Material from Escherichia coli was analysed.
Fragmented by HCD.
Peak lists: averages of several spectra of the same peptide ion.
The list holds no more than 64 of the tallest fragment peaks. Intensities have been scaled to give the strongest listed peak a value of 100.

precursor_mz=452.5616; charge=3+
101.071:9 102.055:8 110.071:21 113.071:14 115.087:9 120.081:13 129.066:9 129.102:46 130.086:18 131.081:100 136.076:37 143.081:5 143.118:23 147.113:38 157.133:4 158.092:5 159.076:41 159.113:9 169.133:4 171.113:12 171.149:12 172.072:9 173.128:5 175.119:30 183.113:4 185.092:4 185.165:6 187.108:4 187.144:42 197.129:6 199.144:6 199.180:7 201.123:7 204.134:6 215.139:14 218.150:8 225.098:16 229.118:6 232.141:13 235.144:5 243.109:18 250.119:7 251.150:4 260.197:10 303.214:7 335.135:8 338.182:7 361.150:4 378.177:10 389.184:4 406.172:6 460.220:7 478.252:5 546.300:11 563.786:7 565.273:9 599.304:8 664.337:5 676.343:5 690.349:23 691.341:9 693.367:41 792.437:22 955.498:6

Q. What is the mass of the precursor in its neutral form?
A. M = (m/z − 1.00728) × 3 = 1354.663 Da.

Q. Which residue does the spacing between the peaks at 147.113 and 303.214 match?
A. They sit 156.101 apart, and that matches arginine (R) (residue mass 156.101).

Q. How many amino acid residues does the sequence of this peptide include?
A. Residues: 12.

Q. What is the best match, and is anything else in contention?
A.
- SAAGNYVFNERK | high

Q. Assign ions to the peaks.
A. 147.113 y1+ | 303.214 y2+ | 546.300 y4+ | 693.367 y5+ | 792.437 y6+ | 955.498 y7+ | 478.252 y7++ | 563.786 y9++ | 599.304 y10++ | 159.076 b2+ | 129.102 y1-H2O+ | 130.086 y1-NH3+ | 676.343 y5-NH3+ | 338.182 y5-H2O++ | 131.081 a2+ | 101.071 internal-AG-CO | 115.087 internal-AA-CO | 129.066 internal-AG | 143.081 internal-AA | 172.072 internal-GN | 243.109 internal-AGN | 335.135 internal-GNY | 406.172 internal-AGNY | 102.055 imm. E | 120.081 imm. F | 136.076 imm. Y

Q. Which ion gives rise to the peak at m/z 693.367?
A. The annotation at m/z 693.367 is y5+, which stands for the last 5 residues (FNERK), charge 1+.